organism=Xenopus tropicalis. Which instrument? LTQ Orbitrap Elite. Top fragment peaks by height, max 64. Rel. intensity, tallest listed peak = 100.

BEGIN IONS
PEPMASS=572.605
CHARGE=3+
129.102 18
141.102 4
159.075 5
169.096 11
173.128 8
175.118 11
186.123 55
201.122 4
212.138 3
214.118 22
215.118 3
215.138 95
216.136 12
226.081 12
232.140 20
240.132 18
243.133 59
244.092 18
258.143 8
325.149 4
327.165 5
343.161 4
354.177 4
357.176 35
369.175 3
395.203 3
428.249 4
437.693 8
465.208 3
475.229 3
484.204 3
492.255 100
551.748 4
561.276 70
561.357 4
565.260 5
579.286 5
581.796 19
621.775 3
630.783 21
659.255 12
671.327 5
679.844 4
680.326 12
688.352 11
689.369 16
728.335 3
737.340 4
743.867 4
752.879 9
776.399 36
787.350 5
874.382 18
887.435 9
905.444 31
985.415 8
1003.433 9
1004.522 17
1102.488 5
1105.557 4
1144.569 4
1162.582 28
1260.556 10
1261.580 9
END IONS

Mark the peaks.
- 159.08: internal GT
- 173.13: internal TV-CO
- 175.12: y1
- 186.12: internal NV-CO
- 201.12: internal TV
- 214.12: internal NV
- 215.12: y2-NH3
- 215.14: a2
- 216.14: internal SK
- 226.08: internal EN-H2O
- 232.14: y2
- 240.13: internal VGT-H2O
- 243.13: b2
- 244.09: internal EN
- 258.14: internal VGT
- 325.15: internal ENV-H2O
- 343.16: internal ENV
- 357.18: b3
- 395.20: y3
- 437.69: y7++
- 475.23: y4-NH3
- 492.26: y4
- 551.75: y9++
- 561.28: y5-H3PO4
- 581.80: y11-H3PO4++
- 621.78: y11-H2O++
- 630.78: y11++
- 659.26: y5
- 680.33: y12++
- 688.35: y13-H3PO4++
- 689.37: y6-H3PO4
- 728.34: y13-H2O++
- 737.34: y13++
- 752.88: y14-H3PO4++
- 776.40: y7-H3PO4
- 787.35: y6
- 874.38: y7
- 905.44: y8-H3PO4
- 985.42: y8-H2O
- 1003.43: y8
- 1004.52: y9-H3PO4
- 1102.49: y9
- 1105.56: y10-H3PO4
- 1162.58: y11-H3PO4
- 1260.56: y11
- 1261.58: y11 isotope

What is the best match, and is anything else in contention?
IENVGTVESKS[Phospho]PYGR (0.99)